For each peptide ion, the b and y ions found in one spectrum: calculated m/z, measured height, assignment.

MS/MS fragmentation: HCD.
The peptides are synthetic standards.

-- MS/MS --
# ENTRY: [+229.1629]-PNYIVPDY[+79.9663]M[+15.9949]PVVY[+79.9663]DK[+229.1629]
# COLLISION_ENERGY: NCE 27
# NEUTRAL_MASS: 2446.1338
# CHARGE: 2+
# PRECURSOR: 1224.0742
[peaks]
(376.276; 46) [y1],
(441.266; 6) [b2],
(491.303; 7) [y2],
(604.329; 12) [b3],
(717.413; 53) [b4],
(734.332; 12) [y3],
(816.482; 100) [b5],
(833.401; 12) [y4],
(1028.561; 15) [b7],
(1029.522; 21) [y6],
(1176.557; 4) [y7],
(1271.591; 3) [b8],
(1418.626; 5) [b9],
(1419.587; 11) [y8],
(1631.667; 22) [y10],
(1730.735; 4) [y11]

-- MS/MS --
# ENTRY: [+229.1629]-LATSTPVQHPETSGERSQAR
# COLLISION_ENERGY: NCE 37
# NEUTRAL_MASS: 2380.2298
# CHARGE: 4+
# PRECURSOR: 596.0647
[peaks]
(175.119; 5) [y1],
(309.178; 2) [y5^2+],
(343.254; 4) [b1],
(414.291; 3) [b2],
(452.220; 2) [y12^3+],
(496.249; 6) [y9^2+],
(515.339; 5) [b3],
(560.280; 5) [y15^3+],
(560.771; 3) [y10^2+],
(602.371; 10) [b4],
(609.297; 100) [y11^2+],
(677.827; 28) [y12^2+],
(703.419; 26) [b5],
(741.856; 17) [y13^2+],
(791.390; 8) [y14^2+],
(839.916; 13) [y15^2+],
(899.540; 8) [b7],
(1027.599; 9) [b8]

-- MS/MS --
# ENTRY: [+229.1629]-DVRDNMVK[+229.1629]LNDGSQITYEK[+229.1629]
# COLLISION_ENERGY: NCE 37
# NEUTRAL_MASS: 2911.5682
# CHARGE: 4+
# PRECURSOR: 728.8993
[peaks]
(300.687; 2) [b3^2+],
(334.694; 3) [y3^2+],
(345.197; 35) [b1],
(358.200; 12) [b4^2+],
(376.276; 63) [y1],
(415.222; 4) [b5^2+],
(444.266; 2) [b2],
(472.939; 1) [b8^3+],
(480.742; 3) [b6^2+],
(505.318; 60) [y2],
(510.634; 3) [b9^3+],
(530.276; 2) [b7^2+],
(548.648; 6) [b10^3+],
(586.991; 72) [b11^3+],
(600.367; 3) [b3],
(605.998; 7) [b12^3+],
(635.008; 16) [b13^3+],
(668.382; 100) [y3],
(677.695; 64) [b14^3+],
(708.905; 8) [b8^2+],
(715.394; 24) [b4],
(749.072; 10) [b16^3+],
(765.447; 3) [b9^2+],
(769.429; 72) [y4],
(803.426; 2) [b17^3+],
(822.469; 3) [b10^2+],
(846.440; 3) [b18^3+],
(856.800; 7) [y18^3+],
(879.982; 14) [b11^2+],
(882.513; 15) [y5],
(908.493; 4) [b12^2+],
(952.009; 9) [b13^2+],
(1010.572; 2) [y6],
(1016.038; 16) [b14^2+],
(1059.545; 2) [b7],
(1099.598; 2) [y15^2+],
(1154.625; 5) [y8]

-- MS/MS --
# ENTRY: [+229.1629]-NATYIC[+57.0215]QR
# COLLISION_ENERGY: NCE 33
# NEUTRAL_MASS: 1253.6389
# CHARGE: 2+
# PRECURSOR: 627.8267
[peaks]
(175.119; 93) [y1],
(303.178; 17) [y2],
(344.213; 50) [b1],
(415.250; 38) [b2],
(516.298; 46) [b3],
(679.361; 90) [b4],
(739.356; 19) [y5],
(792.445; 100) [b5],
(840.403; 38) [y6],
(911.440; 35) [y7],
(952.476; 29) [b6],
(1080.535; 26) [b7]

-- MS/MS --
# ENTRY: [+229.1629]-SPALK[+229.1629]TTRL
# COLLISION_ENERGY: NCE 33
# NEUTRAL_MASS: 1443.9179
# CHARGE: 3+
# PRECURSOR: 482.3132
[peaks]
(132.102; 6) [y1],
(288.203; 4) [y2],
(317.202; 42) [b1],
(389.251; 4) [y3],
(424.282; 7) [y5^2+],
(478.321; 100) [b5^2+],
(480.824; 2) [y6^2+],
(485.292; 27) [b3],
(490.298; 5) [y4],
(516.342; 3) [y7^2+],
(528.845; 34) [b6^2+],
(564.869; 86) [y8^2+],
(579.368; 36) [b7^2+],
(598.376; 4) [b4]

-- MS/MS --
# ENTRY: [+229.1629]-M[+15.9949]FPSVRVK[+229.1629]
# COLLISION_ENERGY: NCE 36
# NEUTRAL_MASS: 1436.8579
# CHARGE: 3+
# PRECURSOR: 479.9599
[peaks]
(238.176; 2) [y2^2+],
(316.226; 6) [y3^2+],
(365.760; 24) [y4^2+],
(376.276; 100) [y1],
(377.206; 16) [b1],
(409.276; 4) [y5^2+],
(457.803; 47) [y6^2+],
(475.344; 87) [y2],
(482.268; 7) [b6^2+],
(524.274; 28) [b2],
(531.337; 64) [y7^2+],
(631.445; 2) [y3],
(708.359; 14) [b4],
(807.427; 3) [b5],
(817.546; 2) [y5],
(914.598; 14) [y6]

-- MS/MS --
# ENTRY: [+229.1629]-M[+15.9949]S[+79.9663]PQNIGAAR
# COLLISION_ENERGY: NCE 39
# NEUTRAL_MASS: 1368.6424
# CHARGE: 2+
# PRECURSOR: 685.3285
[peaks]
(175.119; 54) [y1],
(246.156; 5) [y2],
(301.174; 2) [y6^2+],
(317.193; 4) [y3],
(374.215; 18) [y4],
(377.206; 11) [b1],
(487.299; 11) [y5],
(544.204; 4) [b2],
(601.342; 7) [y6],
(729.400; 5) [y7],
(826.453; 100) [y8]

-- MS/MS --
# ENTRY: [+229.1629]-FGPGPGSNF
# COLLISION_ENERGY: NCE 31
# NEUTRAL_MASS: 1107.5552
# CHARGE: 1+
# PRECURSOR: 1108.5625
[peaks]
(280.129; 2) [y2],
(367.161; 2) [y3],
(377.239; 68) [b1],
(434.260; 99) [b2],
(521.235; 68) [y5],
(531.313; 17) [b3],
(578.257; 23) [y6],
(588.334; 100) [b4],
(675.310; 98) [y7],
(685.387; 4) [b5],
(732.331; 92) [y8],
(742.409; 35) [b6],
(829.441; 37) [b7],
(943.484; 59) [b8]

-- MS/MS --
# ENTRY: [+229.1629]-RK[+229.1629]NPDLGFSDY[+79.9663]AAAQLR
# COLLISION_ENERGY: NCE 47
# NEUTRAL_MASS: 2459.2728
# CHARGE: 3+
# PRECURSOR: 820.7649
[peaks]
(175.119; 100) [y1],
(288.203; 24) [y2],
(372.268; 3) [b2^2+],
(386.271; 35) [b1],
(416.262; 14) [y3],
(429.290; 13) [b3^2+],
(477.816; 9) [b4^2+],
(487.299; 16) [y4],
(535.330; 91) [b5^2+],
(558.336; 13) [y5],
(591.872; 8) [b6^2+],
(620.382; 12) [b7^2+],
(629.373; 13) [y6],
(693.917; 5) [b8^2+],
(794.946; 53) [b10^2+],
(857.572; 5) [b3],
(872.403; 17) [y7],
(951.979; 4) [b12^2+],
(1069.652; 7) [b5],
(1391.635; 5) [y12]